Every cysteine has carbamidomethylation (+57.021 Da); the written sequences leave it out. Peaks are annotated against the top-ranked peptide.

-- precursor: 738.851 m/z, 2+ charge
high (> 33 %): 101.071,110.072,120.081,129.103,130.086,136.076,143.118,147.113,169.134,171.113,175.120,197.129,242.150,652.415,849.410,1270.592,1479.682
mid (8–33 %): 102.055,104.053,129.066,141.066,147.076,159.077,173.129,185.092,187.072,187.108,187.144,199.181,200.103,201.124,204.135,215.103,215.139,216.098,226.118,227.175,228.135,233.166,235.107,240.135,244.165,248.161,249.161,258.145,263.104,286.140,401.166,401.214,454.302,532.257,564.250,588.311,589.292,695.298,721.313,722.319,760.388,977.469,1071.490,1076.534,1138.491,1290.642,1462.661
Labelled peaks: no assignments
Potential peptides: unknown
Precursor neutral mass: 1475.687 Da

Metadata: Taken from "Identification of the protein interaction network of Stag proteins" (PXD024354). The origin of the sample is Homo sapiens. Enzymatic digestion was performed using trypsin. Mass spectrometer: Q Exactive. The software merged each recognised isotope cluster into one peak at charge 1.